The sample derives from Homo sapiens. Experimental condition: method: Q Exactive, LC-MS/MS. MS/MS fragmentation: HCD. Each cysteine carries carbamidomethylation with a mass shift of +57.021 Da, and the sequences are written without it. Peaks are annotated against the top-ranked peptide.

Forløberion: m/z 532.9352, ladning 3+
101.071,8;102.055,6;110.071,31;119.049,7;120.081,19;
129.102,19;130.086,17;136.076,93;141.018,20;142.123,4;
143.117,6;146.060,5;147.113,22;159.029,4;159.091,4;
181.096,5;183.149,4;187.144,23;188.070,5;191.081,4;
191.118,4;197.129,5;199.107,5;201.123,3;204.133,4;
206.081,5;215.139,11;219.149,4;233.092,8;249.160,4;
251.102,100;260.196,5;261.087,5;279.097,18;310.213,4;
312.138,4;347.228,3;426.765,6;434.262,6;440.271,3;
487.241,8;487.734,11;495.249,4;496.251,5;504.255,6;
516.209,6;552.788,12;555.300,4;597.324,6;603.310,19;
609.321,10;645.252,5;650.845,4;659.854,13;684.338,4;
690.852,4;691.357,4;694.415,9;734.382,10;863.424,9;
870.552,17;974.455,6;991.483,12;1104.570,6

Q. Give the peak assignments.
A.
147.113  y1 +K
260.196  y2 +L
347.228  y3 +S
434.262  y4 +S
597.324  y5 +Y
991.483  y8 +QEH
496.251  y8++
1104.570  y9 +L
552.788  y9++
603.310  y10++ +T
659.854  y11++ +L
279.097  b2 +DY
734.382  b6
863.424  b7 +E
129.102  y1-H2O
130.086  y1-NH3
974.455  y8-NH3
487.241  y8-H2O++
487.734  y8-NH3++
650.845  y11-H2O++
261.087  b2-H2O
251.102  a2
187.144  internal LT-CO
197.129  internal LT-H2O
201.123  internal SL
215.139  internal LT
101.071  Imm-Q
102.055  Imm-E
110.071  Imm-H
136.076  Imm-Y

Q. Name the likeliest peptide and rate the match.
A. {"DYLTLQEHYSSLK": "99%"}

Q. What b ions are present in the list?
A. b2, b6 and b7.

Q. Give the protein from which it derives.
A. Ornithine transcarbamylase, mitochondrial (OTC, P00480), residues 175 to 187.

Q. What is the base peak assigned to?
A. The peak at m/z 251.102 is a2: the first 2 residues (DY), charge 1+, minus CO.

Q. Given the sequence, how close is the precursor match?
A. The calculated m/z equals 532.9350; accordingly, the error equals +0.4 ppm.